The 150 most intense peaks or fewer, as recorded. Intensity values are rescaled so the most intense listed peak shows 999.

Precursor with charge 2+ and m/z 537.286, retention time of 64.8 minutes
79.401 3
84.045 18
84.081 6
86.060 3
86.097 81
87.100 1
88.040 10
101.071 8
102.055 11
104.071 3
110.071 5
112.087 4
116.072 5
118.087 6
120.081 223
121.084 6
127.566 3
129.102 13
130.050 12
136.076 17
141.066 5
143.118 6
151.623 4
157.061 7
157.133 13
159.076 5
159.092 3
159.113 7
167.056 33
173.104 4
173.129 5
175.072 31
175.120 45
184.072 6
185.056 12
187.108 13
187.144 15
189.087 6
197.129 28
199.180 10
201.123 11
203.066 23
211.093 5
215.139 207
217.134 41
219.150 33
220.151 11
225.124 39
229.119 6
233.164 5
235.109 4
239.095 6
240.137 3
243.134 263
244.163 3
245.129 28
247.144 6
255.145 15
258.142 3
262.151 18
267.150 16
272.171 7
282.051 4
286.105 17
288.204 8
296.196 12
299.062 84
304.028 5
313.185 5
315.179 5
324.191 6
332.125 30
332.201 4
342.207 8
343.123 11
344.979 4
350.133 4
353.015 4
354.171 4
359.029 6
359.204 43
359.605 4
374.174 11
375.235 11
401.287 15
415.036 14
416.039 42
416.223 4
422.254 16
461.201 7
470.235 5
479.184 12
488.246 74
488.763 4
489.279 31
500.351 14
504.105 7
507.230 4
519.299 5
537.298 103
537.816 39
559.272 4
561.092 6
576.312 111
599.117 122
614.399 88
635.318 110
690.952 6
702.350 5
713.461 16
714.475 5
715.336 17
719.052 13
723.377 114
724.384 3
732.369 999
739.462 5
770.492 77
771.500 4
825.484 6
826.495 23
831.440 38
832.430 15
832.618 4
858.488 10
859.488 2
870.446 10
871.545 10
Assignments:
84.045  immonium E-H2O
86.097  immonium L/I
87.100  immonium L/I isotope
102.055  a1
112.087  immonium R-NH3
120.081  immonium F
121.084  immonium F isotope
175.120  y1
197.129  internal VP
215.139  a2
217.134  internal PF-CO
225.124  b2-H2O
243.134  b2
245.129  internal PF
255.145  y2-NH3
272.171  y2
324.191  b3-H2O
342.207  b3
359.204  y3
374.174  internal PFE
416.223  y7^2
461.201  internal PFES
470.235  y4-H2O
488.246  y4
635.318  y5
715.336  y6-NH3
732.369  y6
831.440  y7
ID: ELVPFESPR - 99%
Modified residues: none
Formula: C49H76N12O15
Matched intensity: 59%
Bonds covered: 7 of 8
Taxon: Homo sapiens
Order not fixed by the main ion series: E1-L2

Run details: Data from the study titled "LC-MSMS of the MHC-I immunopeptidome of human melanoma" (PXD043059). Species: Homo sapiens. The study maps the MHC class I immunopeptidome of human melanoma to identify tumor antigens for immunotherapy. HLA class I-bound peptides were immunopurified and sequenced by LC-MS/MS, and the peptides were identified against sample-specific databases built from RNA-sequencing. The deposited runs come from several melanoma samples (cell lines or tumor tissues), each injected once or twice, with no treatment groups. Sample conditions: extract: MHC class I immunoprecipitated peptides. Sample preparation did not include digestion with a protease. Spectra from orbitrap.